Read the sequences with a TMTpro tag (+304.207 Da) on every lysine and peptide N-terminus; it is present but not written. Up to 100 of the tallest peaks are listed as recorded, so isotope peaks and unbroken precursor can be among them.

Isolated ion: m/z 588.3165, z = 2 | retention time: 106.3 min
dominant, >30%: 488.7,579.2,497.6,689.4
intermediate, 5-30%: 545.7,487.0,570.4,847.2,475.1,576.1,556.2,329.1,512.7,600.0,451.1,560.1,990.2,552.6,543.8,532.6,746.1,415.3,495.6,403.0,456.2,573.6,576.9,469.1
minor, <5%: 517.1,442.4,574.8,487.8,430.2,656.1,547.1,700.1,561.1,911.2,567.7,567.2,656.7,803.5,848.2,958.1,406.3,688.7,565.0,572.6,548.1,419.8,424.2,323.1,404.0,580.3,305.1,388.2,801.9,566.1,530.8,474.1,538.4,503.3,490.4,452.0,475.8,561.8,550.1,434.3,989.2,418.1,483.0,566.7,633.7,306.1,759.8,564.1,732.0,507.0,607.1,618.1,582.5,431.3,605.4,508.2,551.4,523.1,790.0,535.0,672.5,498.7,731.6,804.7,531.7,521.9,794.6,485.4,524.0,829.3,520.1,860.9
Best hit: TGLIGTM[+15.9949]Y
Estimated confidence: probable
Monoisotopic mass: 1174.6229 Da; Error: -3.7 ppm; Bond coverage: 4 of 7; Observed mass: 1174.618 Da; Specificity: one end was not made by the enzyme
Matched peaks: [(329.1, "y2"), (487.0, "y4"), (487.8, "y4 isotope"), (576.1, "b3"), (576.9, "b3 isotope"), (579.2, "prec-H2O^2"), (600.0, "y5"), (689.4, "b4"), (746.1, "b5"), (847.2, "b6"), (848.2, "b6 isotope")]

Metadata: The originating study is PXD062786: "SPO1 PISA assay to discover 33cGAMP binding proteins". Species: Bacillus phage SPO1. The sample: material: phage-infected cell lysate; extract: soluble protein after heat treatment (PISA); multiplexed conditions: buffer control, 3′3′-cGAMP 200 µM, 3′3′-cGG 200 µM; heat gradient 48–58 °C. The enzyme used for digestion was trypsin. Acquisition details: instrument Orbitrap Eclipse, fragmentation CID. Fragment masses are of low resolution, good to about 0.5 m/z.